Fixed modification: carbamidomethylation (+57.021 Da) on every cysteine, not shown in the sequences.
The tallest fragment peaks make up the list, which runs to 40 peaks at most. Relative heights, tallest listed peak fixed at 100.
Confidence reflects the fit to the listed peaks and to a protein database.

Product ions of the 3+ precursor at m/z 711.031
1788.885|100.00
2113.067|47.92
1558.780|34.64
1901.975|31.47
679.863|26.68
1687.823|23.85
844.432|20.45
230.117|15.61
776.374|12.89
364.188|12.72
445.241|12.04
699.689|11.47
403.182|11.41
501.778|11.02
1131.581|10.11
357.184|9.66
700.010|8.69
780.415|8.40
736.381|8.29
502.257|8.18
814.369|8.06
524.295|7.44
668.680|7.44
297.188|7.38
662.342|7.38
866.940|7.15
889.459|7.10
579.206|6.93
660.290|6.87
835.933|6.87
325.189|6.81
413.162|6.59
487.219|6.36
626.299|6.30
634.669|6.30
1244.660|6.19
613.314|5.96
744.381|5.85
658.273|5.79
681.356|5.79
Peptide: AGTITEAEVQELIDHFVMK
P(correct): 0.99
Modifications: none
Calculated mass: 2130.0667 Da
Share of listed intensity explained: 58%
Cleavages seen: 11 of 18
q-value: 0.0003
Observed mass: 2130.071 Da
Fragment ions:
1788.885|100.00 (y15)
2113.067|47.92 (unknown)
1558.780|34.64 (y13)
1901.975|31.47 (y16)
679.863|26.68 (y11^2)
1687.823|23.85 (y14)
844.432|20.45 (y14^2)
230.117|15.61 (b3)
776.374|12.89 (y6)
364.188|12.72 (unknown)
445.241|12.04 (y7^2)
699.689|11.47 (unknown)
403.182|11.41 (unknown)
501.778|11.02 (y8^2)
1131.581|10.11 (y9)
357.184|9.66 (unknown)
700.010|8.69 (unknown)
780.415|8.40 (unknown)
736.381|8.29 (unknown)
502.257|8.18 (unknown)
814.369|8.06 (unknown)
524.295|7.44 (y4)
668.680|7.44 (unknown)
297.188|7.38 (unknown)
662.342|7.38 (unknown)
866.940|7.15 (unknown)
889.459|7.10 (y7)
579.206|6.93 (unknown)
660.290|6.87 (unknown)
835.933|6.87 (unknown)
325.189|6.81 (b4-H2O)
413.162|6.59 (unknown)
487.219|6.36 (unknown)
626.299|6.30 (unknown)
634.669|6.30 (unknown)
1244.660|6.19 (unknown)
613.314|5.96 (unknown)
744.381|5.85 (y12^2)
658.273|5.79 (unknown)
681.356|5.79 (unknown)

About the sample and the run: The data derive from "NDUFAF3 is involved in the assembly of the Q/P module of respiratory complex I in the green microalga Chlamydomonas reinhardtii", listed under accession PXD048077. The origin of the sample is Chlamydomonas reinhardtii. The digesting enzyme was trypsin. Which instrument? Q Exactive.